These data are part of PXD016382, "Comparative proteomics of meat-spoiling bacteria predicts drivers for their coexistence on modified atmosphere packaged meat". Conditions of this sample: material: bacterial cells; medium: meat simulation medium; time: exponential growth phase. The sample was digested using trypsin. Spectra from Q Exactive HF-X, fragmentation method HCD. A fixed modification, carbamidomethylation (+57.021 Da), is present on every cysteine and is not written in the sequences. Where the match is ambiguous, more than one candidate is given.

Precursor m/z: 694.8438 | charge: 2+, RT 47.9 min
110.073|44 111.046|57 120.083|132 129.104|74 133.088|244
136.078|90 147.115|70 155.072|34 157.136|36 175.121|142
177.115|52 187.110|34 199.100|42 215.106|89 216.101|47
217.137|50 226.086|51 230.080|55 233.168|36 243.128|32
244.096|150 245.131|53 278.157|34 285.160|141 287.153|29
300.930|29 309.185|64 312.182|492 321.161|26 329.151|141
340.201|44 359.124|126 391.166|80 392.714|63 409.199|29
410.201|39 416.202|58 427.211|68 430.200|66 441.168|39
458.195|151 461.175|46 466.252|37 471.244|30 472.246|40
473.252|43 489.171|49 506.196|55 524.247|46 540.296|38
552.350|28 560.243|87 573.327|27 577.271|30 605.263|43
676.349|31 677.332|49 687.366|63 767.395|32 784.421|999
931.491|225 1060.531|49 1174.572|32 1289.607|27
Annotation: 175.121 is y1 +R, 312.182 is y2 +H, 427.211 is y3 +D, 540.296 is y4 +I, 687.366 is y5 +F, 784.421 is y6 +P, 392.714 is y6^2, 931.491 is y7 +F, 466.252 is y7^2, 1060.531 is y8 +E, 1174.572 is y9 +N, 1289.607 is y10 +D, 215.106 is b2 +VD, 329.151 is b3 +N, 458.195 is b4 +E, 605.263 is b5 +F, 409.199 is y3-H2O, 767.395 is y6-NH3, 441.168 is b4-NH3, 187.110 is a2, 430.200 is a4, 577.271 is a5, 216.101 is int NE-CO, 217.137 is int FP-CO, 226.086 is int NE-H2O, 230.080 is int DN, 244.096 is int NE, 245.131 is int FP, 359.124 is int DNE, 391.166 is int NEF, 506.196 is int DNEF, 110.073 is immonium H, 120.083 is immonium F
Top hit: VDNEFPFIDHR (prob. 99%)
PTMs: none
Chemical formula: C63H89N17O19
Mass error: +15.1 ppm
Intensity explained: 69%
Bond coverage: 10 of 10
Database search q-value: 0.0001
Source protein: PD-(D/E)XK motif protein (MX635_10175, A0AAW8REZ8)
Species: Carnobacterium divergens
Observed mass: 1387.673 Da
Order not shown by the fragments: none